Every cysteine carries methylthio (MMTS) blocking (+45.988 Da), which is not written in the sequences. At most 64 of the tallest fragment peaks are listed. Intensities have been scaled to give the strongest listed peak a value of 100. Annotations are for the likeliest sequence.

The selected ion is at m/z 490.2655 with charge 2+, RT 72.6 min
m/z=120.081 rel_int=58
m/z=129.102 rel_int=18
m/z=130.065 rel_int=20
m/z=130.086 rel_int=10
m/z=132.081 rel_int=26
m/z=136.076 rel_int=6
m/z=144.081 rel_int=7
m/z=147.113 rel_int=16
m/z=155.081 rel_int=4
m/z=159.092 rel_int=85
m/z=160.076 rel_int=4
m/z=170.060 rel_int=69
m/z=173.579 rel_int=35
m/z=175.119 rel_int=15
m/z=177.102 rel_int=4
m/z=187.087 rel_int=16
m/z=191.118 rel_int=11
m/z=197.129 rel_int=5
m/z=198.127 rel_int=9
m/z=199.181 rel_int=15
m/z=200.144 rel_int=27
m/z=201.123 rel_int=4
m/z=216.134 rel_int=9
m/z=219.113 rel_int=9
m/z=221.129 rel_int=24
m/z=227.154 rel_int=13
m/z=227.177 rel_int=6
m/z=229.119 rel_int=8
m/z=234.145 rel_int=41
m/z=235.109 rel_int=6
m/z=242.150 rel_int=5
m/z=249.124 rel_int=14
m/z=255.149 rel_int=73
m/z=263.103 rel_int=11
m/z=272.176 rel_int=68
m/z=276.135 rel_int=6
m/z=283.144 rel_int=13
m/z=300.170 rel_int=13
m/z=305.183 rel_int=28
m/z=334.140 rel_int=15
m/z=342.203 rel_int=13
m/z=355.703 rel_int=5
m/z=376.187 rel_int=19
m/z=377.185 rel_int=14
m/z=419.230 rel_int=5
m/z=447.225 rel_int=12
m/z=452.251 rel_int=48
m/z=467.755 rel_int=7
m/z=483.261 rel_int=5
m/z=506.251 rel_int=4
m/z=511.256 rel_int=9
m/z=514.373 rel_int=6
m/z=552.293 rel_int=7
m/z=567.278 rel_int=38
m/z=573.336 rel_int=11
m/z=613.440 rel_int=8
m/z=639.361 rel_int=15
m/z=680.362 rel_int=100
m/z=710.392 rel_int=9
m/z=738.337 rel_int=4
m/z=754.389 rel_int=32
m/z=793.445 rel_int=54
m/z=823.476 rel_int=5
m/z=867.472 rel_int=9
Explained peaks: 120.081 is imm. F; 129.102 is y1-H2O; 130.086 is y1-NH3; 147.113 is y1; 159.092 is imm. W; 191.118 is FA-CO internal; 199.181 is LL-CO internal; 201.123 is LD-CO internal; 216.134 is y2-H2O; 219.113 is FA internal; 227.177 is LL internal; 229.119 is LD internal; 234.145 is y2; 235.109 is DF-CO internal; 263.103 is DF internal; 272.176 is a2; 300.170 is b2; 305.183 is y3; 334.140 is DFA internal; 342.203 is LLD internal; 376.187 is LDF internal; 447.225 is LDFA internal; 452.251 is y4; 567.278 is y5; 680.362 is y6; 793.445 is y7
What it could be:
- WLLDFASK | 0.99
Modifications: none
Monoisotopic mass: 978.5175 Da
Share of listed intensity explained: 57%
Backbone bonds with an ion: 7 of 7
Protein: Long-chain-fatty-acid--CoA ligase 1 (Acsl1, P41216)
Observed mass: 978.516 Da

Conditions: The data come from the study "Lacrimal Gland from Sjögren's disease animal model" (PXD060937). Sample origin: Mus musculus. Recorded for this sample: material: lacrimal gland; strain: BALB/c; health: healthy control; time: 38 weeks of age; extract: urea lysate, S-Trap tryptic digest. Proteolytic enzyme: trypsin. MS instrument: Orbitrap Fusion ETD | fragmentation: HCD.